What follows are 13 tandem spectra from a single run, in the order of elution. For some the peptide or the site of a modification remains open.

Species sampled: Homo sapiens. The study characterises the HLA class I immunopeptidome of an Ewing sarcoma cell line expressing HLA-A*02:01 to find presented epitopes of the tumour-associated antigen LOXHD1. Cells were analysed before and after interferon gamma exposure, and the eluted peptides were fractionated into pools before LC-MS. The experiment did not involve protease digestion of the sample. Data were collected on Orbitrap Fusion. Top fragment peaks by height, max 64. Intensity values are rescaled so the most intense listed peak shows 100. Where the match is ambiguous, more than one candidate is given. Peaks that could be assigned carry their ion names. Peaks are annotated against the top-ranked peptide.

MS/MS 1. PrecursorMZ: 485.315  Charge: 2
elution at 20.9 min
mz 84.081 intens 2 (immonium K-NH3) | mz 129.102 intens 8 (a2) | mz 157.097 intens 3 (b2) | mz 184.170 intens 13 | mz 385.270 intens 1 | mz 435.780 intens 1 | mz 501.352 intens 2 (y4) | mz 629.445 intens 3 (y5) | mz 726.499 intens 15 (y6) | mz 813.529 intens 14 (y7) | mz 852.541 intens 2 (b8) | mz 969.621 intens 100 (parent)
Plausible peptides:
  GVSPKVRKV - 99%
Explained intensity: 91%
Bonds covered: 5 of 8
Organism: Homo sapiens
Order taken from the database: G1-V2, V6-K8

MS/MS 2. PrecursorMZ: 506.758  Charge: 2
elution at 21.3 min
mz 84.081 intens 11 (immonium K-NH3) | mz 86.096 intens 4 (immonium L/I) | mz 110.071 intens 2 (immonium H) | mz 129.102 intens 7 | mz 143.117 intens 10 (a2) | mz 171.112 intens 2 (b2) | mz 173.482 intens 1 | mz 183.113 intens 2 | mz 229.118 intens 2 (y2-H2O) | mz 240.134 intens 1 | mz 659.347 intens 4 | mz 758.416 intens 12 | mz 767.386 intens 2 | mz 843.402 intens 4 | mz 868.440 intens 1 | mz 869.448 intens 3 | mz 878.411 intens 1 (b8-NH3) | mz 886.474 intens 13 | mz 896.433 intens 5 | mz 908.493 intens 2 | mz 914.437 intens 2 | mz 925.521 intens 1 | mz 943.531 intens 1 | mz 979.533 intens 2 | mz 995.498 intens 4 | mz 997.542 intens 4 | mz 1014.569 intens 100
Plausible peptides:
  GIDNHTKEV - 60%
  none of these - 40%

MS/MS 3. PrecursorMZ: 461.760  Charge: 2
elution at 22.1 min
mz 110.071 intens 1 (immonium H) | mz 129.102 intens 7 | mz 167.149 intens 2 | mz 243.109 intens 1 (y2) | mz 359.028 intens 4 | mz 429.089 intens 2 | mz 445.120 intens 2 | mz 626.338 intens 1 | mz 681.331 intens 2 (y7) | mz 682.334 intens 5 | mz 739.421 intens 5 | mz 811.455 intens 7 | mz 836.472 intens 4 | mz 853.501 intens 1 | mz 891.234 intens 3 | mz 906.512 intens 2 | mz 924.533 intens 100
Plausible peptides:
  KLPGQGVHS - 90%
Explained intensity: 3%
Bonds covered: 2 of 8
Organism: Homo sapiens
Order taken from the database: K1-L2, P3-V7, H8-S9

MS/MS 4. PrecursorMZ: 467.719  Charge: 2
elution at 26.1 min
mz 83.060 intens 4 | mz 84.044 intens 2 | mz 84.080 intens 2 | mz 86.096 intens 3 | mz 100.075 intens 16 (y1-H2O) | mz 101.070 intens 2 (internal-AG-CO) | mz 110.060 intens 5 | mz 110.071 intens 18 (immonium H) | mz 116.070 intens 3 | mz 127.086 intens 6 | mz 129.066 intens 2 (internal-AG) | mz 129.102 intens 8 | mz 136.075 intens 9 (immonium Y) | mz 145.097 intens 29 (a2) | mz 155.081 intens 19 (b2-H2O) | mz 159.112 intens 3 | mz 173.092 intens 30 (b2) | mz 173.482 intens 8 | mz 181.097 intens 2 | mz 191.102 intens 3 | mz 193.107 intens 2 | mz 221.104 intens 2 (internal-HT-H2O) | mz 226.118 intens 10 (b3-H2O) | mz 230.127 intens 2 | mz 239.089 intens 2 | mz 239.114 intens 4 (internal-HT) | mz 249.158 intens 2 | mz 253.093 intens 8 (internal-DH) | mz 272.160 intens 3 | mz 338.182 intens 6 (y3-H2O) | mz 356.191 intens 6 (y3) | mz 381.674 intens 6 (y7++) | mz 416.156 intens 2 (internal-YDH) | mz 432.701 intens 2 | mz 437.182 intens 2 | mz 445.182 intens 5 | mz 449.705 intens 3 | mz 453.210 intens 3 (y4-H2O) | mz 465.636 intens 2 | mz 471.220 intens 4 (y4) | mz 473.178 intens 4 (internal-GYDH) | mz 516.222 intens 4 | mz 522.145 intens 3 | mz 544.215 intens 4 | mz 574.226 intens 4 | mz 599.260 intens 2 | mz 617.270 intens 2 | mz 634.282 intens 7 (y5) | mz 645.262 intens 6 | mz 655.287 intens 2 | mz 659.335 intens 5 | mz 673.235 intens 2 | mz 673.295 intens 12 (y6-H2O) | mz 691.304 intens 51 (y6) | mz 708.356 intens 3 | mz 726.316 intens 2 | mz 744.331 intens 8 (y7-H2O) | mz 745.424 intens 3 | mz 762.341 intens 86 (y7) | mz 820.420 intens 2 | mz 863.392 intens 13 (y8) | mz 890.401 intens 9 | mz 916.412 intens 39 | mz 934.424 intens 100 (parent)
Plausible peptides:
  ATAGYDHTV - 99%
Explained intensity: 73%
Bonds covered: 6 of 8
Organism: Homo sapiens
Order taken from the database: H7-V9

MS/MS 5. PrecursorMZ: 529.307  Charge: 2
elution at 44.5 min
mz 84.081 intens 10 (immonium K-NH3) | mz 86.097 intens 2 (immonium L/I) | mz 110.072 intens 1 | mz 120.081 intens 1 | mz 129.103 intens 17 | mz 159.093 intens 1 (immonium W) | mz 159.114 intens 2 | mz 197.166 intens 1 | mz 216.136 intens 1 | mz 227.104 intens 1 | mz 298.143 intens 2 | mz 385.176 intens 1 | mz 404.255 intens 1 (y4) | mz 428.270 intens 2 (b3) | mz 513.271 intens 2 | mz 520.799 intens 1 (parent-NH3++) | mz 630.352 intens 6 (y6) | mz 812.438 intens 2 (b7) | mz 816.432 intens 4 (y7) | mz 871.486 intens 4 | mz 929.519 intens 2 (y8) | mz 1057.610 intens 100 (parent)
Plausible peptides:
  KLWPEASKV - 90%
Explained intensity: 79%
Bonds covered: 5 of 8
Organism: Homo sapiens
Order taken from the database: P4-E5, A6-S7, K8-V9

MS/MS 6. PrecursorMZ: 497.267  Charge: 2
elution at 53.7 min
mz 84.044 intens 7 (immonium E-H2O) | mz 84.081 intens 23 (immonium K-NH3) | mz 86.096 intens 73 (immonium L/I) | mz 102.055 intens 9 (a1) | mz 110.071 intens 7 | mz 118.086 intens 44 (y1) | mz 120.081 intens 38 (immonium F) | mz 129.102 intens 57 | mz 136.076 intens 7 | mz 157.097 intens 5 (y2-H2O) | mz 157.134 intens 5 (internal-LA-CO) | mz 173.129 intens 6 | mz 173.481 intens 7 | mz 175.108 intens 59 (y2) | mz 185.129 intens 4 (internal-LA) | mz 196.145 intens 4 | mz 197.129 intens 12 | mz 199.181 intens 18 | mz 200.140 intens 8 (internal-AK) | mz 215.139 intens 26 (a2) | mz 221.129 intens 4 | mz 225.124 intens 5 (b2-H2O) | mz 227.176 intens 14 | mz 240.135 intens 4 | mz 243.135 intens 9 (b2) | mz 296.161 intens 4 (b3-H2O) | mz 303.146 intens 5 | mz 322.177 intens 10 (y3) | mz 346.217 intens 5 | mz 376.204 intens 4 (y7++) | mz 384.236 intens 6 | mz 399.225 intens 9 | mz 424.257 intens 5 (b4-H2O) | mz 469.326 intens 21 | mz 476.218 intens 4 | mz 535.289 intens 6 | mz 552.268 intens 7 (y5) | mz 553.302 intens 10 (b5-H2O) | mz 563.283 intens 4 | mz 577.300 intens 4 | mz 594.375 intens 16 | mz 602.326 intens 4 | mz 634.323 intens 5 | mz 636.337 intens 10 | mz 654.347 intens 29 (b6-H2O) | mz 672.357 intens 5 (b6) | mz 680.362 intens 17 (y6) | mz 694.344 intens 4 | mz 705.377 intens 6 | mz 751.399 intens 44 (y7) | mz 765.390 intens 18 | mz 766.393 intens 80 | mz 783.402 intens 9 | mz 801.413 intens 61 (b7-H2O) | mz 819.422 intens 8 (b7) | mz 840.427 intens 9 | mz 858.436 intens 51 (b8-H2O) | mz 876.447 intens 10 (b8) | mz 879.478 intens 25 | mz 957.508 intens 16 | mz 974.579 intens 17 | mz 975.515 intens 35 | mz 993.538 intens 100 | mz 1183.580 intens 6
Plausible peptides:
  ELAKETFGV - 99%
Explained intensity: 51%
Bonds covered: 6 of 8
Organism: Homo sapiens
Order taken from the database: E1-L2, E5-T6

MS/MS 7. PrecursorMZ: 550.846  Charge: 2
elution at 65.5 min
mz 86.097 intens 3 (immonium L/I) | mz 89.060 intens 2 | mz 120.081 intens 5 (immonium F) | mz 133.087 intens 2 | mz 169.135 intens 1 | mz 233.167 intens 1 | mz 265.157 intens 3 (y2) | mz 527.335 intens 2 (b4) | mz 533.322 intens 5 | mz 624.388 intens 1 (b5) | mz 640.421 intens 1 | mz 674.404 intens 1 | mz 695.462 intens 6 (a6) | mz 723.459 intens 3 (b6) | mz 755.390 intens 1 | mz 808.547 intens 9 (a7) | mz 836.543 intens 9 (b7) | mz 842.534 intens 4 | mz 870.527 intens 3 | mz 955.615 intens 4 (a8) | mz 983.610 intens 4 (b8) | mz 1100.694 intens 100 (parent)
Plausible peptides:
  RLKEPVLFV - 99%
Explained intensity: 87%
Bonds covered: 5 of 8
Organism: Homo sapiens
Order taken from the database: R1-E4

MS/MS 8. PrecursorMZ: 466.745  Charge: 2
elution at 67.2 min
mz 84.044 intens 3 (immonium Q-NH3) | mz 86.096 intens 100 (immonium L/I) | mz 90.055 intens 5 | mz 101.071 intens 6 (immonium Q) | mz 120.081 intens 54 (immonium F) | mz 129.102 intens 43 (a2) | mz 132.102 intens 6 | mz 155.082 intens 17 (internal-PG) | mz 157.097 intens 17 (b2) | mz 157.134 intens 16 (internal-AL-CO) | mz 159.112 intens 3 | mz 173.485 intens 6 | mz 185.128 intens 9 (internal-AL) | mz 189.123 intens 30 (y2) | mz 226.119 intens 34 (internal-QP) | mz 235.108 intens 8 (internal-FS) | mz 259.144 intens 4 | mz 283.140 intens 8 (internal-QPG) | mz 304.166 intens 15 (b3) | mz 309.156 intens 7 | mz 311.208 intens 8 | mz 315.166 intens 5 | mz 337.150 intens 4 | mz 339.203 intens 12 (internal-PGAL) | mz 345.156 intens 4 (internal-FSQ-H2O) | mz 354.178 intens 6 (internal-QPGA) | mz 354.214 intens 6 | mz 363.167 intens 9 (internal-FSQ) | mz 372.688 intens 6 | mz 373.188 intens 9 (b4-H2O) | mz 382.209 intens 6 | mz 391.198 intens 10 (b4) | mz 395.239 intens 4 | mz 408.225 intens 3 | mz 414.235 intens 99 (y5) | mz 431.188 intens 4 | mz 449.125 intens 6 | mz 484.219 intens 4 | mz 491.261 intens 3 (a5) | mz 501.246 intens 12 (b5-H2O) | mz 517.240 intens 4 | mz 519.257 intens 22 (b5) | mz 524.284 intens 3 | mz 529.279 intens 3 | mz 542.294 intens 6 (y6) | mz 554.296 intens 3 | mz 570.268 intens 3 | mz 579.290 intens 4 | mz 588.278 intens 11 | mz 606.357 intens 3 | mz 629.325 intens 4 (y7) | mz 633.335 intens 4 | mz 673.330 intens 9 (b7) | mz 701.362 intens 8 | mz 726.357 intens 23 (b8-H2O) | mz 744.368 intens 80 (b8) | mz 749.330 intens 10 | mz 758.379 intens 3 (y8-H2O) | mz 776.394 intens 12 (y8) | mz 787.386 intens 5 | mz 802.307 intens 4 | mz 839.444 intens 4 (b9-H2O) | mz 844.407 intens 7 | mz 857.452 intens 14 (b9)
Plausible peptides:
  GVFSQPGALG - 99%
Explained intensity: 82%
Bonds covered: 7 of 9
Organism: Homo sapiens
Order taken from the database: G1-V2, P6-G7

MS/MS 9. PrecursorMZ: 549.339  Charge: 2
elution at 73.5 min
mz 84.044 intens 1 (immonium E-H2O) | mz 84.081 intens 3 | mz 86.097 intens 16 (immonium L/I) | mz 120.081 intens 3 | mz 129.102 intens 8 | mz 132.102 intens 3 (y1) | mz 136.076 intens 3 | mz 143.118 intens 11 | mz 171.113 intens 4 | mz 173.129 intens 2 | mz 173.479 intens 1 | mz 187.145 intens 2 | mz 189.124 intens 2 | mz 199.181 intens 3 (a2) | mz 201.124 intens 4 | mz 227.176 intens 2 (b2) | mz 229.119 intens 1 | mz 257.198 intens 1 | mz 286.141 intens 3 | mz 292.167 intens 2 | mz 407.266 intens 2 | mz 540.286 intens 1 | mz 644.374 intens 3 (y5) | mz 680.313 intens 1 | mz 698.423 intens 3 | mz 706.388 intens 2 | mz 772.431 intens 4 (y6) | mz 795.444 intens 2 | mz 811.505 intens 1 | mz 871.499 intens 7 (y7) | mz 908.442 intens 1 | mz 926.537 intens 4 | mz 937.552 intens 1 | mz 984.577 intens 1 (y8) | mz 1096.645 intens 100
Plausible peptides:
  LLVQNLERL - 99%
Explained intensity: 19%
Bonds covered: 5 of 8
Organism: Homo sapiens
Order taken from the database: N5-R8
Probable co-eluting peptide: GLDIYKKFL, 2+, precursor 548.83. Ions: b2 171.113, b3 286.141, y3 407.266, y5 698.423, y6 811.505, y7 926.537

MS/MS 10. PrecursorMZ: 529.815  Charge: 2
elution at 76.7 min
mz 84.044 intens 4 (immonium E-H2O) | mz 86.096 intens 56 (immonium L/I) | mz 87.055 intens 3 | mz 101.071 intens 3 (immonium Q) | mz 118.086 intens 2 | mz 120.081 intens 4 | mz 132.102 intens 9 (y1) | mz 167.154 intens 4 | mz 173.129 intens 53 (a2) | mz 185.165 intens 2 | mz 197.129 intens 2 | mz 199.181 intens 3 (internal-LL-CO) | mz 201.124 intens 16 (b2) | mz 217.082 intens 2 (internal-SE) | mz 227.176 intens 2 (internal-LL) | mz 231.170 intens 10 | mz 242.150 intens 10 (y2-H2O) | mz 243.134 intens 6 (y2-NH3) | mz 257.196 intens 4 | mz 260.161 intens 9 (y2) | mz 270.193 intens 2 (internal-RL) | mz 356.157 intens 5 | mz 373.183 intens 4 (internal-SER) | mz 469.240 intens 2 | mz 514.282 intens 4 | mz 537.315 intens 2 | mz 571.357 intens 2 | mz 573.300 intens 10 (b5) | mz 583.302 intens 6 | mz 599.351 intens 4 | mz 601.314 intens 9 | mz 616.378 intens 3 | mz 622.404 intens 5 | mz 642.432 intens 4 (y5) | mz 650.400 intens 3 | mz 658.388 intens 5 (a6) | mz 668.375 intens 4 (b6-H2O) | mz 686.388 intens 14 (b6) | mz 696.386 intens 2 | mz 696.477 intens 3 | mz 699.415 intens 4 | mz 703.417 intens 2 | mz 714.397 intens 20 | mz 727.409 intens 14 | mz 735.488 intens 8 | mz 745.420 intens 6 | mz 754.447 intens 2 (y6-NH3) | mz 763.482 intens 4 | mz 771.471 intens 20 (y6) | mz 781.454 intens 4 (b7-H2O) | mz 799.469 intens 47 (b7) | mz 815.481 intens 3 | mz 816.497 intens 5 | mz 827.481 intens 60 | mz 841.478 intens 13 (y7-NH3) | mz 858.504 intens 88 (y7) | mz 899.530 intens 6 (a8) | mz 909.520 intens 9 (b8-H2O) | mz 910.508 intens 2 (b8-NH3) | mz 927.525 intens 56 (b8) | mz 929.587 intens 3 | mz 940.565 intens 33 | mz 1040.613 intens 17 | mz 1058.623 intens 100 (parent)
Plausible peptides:
  SLSERLLQL - 99%
Explained intensity: 68%
Bonds covered: 7 of 8
Organism: Homo sapiens
Order taken from the database: S1-L2

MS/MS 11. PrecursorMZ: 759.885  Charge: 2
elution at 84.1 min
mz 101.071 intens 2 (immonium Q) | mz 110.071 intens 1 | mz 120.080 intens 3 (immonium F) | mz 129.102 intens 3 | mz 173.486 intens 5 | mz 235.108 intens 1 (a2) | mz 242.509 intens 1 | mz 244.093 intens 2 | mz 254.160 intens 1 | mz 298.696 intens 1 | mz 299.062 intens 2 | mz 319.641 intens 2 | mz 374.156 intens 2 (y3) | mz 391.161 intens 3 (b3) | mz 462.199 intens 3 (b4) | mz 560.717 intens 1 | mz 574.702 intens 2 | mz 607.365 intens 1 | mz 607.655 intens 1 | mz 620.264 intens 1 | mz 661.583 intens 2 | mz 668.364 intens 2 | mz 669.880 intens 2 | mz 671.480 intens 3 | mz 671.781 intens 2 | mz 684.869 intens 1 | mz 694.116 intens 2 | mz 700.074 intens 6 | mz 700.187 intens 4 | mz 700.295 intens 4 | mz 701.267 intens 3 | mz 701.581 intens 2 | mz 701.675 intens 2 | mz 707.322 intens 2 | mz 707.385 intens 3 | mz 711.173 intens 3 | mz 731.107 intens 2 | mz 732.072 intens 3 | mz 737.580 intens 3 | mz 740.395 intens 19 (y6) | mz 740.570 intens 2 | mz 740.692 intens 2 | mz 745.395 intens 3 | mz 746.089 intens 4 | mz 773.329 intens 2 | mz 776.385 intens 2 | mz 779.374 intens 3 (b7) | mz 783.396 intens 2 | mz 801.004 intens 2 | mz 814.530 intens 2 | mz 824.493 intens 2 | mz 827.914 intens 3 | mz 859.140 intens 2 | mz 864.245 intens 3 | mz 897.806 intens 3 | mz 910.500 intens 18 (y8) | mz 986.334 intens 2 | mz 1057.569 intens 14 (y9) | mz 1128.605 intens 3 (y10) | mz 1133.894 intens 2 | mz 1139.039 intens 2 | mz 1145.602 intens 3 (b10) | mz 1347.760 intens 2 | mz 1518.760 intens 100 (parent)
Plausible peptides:
  FDQAFGLPRLPEE - 90%
Explained intensity: 60%
Bonds covered: 5 of 12
Organism: Homo sapiens
Order taken from the database: F1-Q3, G6-L7, P8-L10, P11-E13

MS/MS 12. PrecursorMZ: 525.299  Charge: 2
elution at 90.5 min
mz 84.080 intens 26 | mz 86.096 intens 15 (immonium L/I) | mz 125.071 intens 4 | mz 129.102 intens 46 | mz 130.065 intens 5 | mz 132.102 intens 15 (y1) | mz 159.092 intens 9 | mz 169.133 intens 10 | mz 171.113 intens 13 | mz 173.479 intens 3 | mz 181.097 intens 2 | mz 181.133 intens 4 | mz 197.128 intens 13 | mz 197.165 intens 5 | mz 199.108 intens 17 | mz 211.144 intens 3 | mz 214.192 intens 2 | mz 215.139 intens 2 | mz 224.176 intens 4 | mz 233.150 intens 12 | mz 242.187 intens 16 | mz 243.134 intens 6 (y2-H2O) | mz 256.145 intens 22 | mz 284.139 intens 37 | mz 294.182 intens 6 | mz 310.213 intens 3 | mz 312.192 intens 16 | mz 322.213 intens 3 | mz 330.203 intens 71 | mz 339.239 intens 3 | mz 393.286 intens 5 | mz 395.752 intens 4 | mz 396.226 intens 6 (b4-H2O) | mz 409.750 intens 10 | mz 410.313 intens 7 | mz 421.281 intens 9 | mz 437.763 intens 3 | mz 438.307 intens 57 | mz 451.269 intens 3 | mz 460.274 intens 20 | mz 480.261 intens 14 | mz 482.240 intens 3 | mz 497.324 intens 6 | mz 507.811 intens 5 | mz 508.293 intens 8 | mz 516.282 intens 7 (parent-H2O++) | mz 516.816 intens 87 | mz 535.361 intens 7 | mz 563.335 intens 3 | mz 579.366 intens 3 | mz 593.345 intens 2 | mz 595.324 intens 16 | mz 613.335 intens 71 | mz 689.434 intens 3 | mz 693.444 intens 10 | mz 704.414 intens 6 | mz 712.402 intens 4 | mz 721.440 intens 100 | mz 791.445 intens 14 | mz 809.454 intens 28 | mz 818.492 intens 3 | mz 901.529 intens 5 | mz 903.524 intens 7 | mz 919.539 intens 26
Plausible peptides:
  VINSVIYEL - 40%
  none of these - 60%
Probable co-eluting peptide: KLPVPWPTL, 2+, precursor 525.82. Ions: y2 233.150, b2 242.187, y3 330.203, b3 339.239, b4 438.307, b5 535.361, y5 613.335, y6 712.402, b6 721.440, y7 809.454, b7 818.492, b8 919.539

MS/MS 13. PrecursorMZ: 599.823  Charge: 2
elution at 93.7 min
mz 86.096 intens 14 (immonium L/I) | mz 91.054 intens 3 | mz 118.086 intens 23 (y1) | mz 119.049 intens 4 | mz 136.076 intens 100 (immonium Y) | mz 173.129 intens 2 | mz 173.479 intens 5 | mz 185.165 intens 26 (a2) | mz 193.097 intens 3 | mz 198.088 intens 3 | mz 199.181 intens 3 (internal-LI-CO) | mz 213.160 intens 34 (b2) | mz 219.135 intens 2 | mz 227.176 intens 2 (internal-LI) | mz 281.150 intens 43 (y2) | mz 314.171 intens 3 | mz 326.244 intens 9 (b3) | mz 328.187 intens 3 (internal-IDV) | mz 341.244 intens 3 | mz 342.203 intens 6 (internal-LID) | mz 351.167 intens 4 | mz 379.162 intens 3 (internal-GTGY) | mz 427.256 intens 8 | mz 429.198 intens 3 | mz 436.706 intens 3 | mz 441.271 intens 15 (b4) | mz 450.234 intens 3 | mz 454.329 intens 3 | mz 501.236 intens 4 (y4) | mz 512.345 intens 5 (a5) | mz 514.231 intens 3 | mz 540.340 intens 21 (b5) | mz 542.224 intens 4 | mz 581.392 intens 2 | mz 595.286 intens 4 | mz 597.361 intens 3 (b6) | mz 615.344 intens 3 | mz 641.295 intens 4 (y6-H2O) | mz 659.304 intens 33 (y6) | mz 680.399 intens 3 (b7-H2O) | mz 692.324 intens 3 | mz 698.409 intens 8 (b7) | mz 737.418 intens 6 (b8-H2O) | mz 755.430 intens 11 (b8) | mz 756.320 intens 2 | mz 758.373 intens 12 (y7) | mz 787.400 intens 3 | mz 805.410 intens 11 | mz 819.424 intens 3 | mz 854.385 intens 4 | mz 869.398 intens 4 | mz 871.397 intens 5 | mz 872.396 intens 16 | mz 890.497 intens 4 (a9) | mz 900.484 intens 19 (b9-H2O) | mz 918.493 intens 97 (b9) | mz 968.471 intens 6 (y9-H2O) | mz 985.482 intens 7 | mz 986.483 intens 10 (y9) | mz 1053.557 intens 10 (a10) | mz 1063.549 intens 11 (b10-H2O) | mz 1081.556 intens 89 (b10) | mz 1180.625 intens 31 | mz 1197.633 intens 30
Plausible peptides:
  VLIDVGTGYYV - 99%
Explained intensity: 77%
Bonds covered: 9 of 10
Organism: Homo sapiens
Order taken from the database: V1-L2